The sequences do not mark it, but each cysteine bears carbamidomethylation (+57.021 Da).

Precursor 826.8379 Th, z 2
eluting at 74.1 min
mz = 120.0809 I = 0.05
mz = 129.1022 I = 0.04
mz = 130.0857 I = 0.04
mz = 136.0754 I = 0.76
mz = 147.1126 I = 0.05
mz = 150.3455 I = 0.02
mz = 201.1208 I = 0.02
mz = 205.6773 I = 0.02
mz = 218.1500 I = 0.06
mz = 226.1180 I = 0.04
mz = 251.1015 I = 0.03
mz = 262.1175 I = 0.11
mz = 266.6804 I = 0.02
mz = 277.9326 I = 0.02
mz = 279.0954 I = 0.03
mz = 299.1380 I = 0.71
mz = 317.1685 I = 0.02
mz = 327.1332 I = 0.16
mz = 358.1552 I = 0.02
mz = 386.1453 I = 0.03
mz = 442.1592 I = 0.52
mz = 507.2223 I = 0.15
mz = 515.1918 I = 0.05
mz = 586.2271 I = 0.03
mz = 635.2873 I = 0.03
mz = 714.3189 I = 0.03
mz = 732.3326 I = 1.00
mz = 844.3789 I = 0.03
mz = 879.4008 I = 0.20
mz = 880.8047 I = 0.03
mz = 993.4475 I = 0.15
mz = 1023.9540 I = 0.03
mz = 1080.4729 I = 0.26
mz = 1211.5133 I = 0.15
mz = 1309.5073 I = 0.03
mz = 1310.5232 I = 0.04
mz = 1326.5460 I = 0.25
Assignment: YYDMSNFPQCEAK [very high]
PTMs: only the fixed ones
Chemical formula: C72H101N17O24S2
Theoretical neutral mass: 1651.6647 Da
Mass error: -2.1 ppm
Peak identities: 120.0809 imm F | 129.1022 y1-H2O | 130.0857 y1-NH3 | 136.0754 imm Y | 147.1126 y1 | 201.1208 y2-NH3 | 218.1500 y2 | 226.1180 internal-PQ | 251.1015 internal-YD-CO | 262.1175 internal-NF | 279.0954 internal-YD | 299.1380 a2 | 327.1332 b2 | 358.1552 y6-NH3(2+) | 386.1453 internal-PQC | 442.1592 b3 | 507.2223 y4 | 515.1918 internal-PQCE | 586.2271 internal-PQCEA | 635.2873 y5 | 714.3189 y6-H2O | 732.3326 y6 | 879.4008 y7 | 993.4475 y8 | 1080.4729 y9 | 1211.5133 y10 | 1309.5073 y11-NH3 | 1326.5460 y11

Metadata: Sample species: Homo sapiens. Sample conditions: strain: K562; treatment: none (nuclear proteome); extract: nuclear extract, FASP digest; method: label-free, SAX fractionation; fraction: SAX pH 5. Ion dissociation was performed by HCD.